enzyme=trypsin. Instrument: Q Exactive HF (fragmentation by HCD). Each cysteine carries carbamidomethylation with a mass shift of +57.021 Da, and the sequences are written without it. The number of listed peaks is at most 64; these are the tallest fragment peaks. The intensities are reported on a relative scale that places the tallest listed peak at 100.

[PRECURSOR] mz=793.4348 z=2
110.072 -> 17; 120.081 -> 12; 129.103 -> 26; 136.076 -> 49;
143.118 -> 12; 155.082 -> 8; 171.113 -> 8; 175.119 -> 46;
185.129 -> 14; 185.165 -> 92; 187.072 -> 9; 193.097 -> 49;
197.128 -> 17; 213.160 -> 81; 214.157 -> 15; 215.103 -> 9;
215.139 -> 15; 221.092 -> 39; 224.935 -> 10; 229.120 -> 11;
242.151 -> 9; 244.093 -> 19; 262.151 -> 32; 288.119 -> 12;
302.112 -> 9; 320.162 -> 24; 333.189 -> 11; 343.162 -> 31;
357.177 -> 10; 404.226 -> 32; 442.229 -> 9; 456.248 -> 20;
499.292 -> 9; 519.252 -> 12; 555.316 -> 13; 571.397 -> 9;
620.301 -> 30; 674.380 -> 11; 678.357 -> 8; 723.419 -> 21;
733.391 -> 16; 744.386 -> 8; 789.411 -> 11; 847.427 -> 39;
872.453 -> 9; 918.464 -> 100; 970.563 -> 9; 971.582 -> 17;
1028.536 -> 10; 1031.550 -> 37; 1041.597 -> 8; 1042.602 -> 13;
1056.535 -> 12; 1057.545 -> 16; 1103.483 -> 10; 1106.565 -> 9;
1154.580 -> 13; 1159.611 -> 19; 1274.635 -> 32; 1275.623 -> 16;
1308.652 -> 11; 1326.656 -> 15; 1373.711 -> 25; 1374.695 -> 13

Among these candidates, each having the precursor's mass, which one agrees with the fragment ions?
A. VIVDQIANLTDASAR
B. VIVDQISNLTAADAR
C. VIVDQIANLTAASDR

Selected: A, VIVDQIANLTDASAR. b and y ions that find a matching peak: 14 for A, 8 for B and 12 for C.

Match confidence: 0.99
Explained peaks: 918.464 [y9], 185.165 [a2], 213.160 [b2], 175.119 [y1], 847.427 [y8], 1031.550 [y10], 404.226 [y4], 1274.635 [y12], 343.162 [internal VDQ], 620.301 [y6], 1373.711 [y13], 456.248 [internal IVDQ], 244.093 [internal DQ], 1159.611 [y11], 197.128 [internal LT-18], 733.391 [y7], 214.157 [internal QI-28], 215.139 [internal LT], 185.129 [internal IA], 555.316 [b5], 288.119 [internal TDA], 519.252 [y5], 333.189 [y3], 357.177 [internal DQI], 187.072 [internal DA], 242.151 [internal QI], 215.103 [internal VD], 678.357 [y13-18^2]